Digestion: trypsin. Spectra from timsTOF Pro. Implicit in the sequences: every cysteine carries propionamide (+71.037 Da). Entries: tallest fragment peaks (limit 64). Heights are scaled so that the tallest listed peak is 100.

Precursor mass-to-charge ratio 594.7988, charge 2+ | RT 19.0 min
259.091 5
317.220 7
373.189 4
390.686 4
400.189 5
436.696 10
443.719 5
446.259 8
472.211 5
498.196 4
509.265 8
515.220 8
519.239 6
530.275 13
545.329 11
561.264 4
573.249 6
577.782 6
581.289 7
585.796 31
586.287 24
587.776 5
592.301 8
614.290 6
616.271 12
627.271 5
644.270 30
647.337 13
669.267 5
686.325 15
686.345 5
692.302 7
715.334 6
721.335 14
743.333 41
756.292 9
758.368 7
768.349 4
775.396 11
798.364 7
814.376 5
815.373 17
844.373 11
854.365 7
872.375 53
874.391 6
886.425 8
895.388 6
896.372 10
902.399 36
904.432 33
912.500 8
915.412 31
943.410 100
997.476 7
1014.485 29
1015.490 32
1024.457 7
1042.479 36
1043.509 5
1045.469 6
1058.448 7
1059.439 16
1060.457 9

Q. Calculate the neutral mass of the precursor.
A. It is 1187.583 Da, since (m/z − 1.00728) × 2 gives that value.

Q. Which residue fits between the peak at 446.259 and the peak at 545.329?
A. The two peaks differ by 99.070; this matches valine (V), residue mass 99.068.

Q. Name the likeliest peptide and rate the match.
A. {"ENRDEVEAVK": "99%"}

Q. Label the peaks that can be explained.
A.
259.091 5 unassigned
317.220 7 y(3)+
373.189 4 unassigned
390.686 4 unassigned
400.189 5 b(3)+
436.696 10 b(7)++
443.719 5 unassigned
446.259 8 y(4)+
472.211 5 b(8)++
498.196 4 b(4)-NH3+
509.265 8 unassigned
515.220 8 b(4)+
519.239 6 unassigned
530.275 13 y(9)++
545.329 11 y(5)+
561.264 4 unassigned
573.249 6 unassigned
577.782 6 unassigned
581.289 7 unassigned
585.796 31 prec-H2O++
586.287 24 prec-NH3++
587.776 5 unassigned
592.301 8 unassigned
614.290 6 unassigned
616.271 12 a(5)+
627.271 5 unassigned
644.270 30 b(5)+
647.337 13 unassigned
669.267 5 unassigned
686.325 15 unassigned
686.345 5 unassigned
692.302 7 unassigned
715.334 6 a(6)+
721.335 14 unassigned
743.333 41 b(6)+
756.292 9 unassigned
758.368 7 unassigned
768.349 4 unassigned
775.396 11 unassigned
798.364 7 unassigned
814.376 5 unassigned
815.373 17 unassigned
844.373 11 a(7)+
854.365 7 b(7)-H2O+
872.375 53 b(7)+
874.391 6 unassigned
886.425 8 unassigned
895.388 6 unassigned
896.372 10 unassigned
902.399 36 unassigned
904.432 33 unassigned
912.500 8 unassigned
915.412 31 a(8)+
943.410 100 b(8)+
997.476 7 unassigned
1014.485 29 a(9)+
1015.490 32 a(9)+ 13C
1024.457 7 b(9)-H2O+
1042.479 36 b(9)+
1043.509 5 unassigned
1045.469 6 unassigned
1058.448 7 unassigned
1059.439 16 unassigned
1060.457 9 unassigned

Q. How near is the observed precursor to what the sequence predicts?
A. Using the theoretical m/z of 594.7964, one obtains an error of +4.0 ppm.

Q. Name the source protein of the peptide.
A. Guanine deaminase (GDA, Q9Y2T3), residues 243 to 252.

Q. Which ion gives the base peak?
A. m/z 943.410 is due to b(8)+, that is, the first 8 residues (ENRDEVEA), charge 1+.